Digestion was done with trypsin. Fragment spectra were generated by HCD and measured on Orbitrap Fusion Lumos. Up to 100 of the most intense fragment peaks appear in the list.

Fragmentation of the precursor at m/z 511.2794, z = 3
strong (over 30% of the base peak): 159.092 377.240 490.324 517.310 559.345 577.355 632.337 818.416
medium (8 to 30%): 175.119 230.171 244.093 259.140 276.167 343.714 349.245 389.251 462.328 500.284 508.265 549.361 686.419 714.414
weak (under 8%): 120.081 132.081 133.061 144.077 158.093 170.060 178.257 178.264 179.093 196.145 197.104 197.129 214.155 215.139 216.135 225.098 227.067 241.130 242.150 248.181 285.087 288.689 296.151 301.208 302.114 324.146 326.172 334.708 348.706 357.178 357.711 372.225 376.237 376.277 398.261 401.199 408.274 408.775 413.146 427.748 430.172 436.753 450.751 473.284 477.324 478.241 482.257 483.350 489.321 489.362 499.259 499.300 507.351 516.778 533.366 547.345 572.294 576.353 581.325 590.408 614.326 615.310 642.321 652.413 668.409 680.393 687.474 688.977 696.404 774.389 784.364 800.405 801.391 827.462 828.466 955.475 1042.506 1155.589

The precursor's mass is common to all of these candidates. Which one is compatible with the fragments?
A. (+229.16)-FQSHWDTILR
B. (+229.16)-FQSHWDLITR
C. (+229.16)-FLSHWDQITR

Answer C: (+229.16)-FLSHWDQITR.

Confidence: very high, 99%
Identified fragments:
120.081  Imm-F
158.093  y(1)-NH3
159.092  Imm-W
175.119  y(1)
197.104  internal SH-CO
197.129  internal IT-H2O
214.155  internal QI-CO
215.139  internal IT
225.098  internal SH
230.171  cleaved tag
242.150  internal QI
244.093  internal DQ
259.140  y(2)-NH3
276.167  y(2)
296.151  internal HW-CO
302.114  internal WD
324.146  internal HW
348.706  b(4)-H2O²⁺
349.245  a(1)
357.178  internal DQI
357.711  b(4)²⁺
372.225  y(3)-NH3
377.240  b(1)
389.251  y(3)
401.199  y(6)-NH3²⁺
430.172  internal WDQ
450.751  b(5)²⁺
462.328  a(2)
478.241  y(7)²⁺
490.324  b(2)
499.259  b(6)-H2O²⁺
499.300  y(4)-H2O
500.284  y(4)-NH3
508.265  b(6)²⁺
517.310  y(4)
549.361  a(3)
559.345  b(3)-H2O
572.294  b(7)²⁺
577.355  b(3)
614.326  y(5)-H2O
615.310  y(5)-NH3
632.337  y(5)
686.419  a(4)
696.404  b(4)-H2O
714.414  b(4)
800.405  y(6)-H2O
801.391  y(6)-NH3
818.416  y(6)
955.475  y(7)
1042.506  y(8)
1155.589  y(9)
Probably mixed in: (+229.16)-HDVVFLITK(+229.16), charge 3, m/z 510.65; its peaks: y(1) 376.277, y(2) 477.324, b(2) 482.257, b(3) 581.325, y(3) 590.408, b(4) 680.393, b(5) 827.462